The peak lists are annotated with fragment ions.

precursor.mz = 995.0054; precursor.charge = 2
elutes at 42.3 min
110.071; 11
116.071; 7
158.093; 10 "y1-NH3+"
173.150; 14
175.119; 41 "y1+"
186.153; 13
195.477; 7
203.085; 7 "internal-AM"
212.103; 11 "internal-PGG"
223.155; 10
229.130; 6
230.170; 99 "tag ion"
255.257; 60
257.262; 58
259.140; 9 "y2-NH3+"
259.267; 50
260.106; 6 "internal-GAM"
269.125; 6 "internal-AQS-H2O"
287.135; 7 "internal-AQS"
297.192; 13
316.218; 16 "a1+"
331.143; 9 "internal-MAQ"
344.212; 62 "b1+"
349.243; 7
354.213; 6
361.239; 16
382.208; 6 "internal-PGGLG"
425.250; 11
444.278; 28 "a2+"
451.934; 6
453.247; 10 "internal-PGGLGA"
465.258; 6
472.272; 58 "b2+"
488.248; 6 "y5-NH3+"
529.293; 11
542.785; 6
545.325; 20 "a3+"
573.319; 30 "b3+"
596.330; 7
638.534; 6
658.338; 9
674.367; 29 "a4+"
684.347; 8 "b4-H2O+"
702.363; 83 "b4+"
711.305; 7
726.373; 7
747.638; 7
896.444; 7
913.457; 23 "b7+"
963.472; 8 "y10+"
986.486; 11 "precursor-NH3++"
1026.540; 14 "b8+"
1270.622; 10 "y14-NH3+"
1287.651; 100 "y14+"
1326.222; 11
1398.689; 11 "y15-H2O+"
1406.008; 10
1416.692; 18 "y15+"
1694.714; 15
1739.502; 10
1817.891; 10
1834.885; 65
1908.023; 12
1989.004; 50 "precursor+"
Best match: [TMT6plex]-NQTEPGGLGAMAQSAATR - fairly confident, 90%
Molecular formula: C78[13C]4H138N25[15N]O29S | Error: +0.7 ppm | Share of listed intensity explained: 62% | Backbone bonds with an ion: 7 of 17 | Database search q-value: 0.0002 | Protein match: SMP domain-containing protein (KIW84_061671, A0A9D4W4V1) | Location: 72-89 | Observed mass: 1987.996 Da

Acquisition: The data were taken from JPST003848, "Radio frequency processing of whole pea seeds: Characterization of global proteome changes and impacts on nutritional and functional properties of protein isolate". The sample originates from Lathyrus oleraceus subsp. oleraceus. Experimental condition: material: seed protein isolate. The proteins had been digested by trypsin. Instrument used: Q Exactive.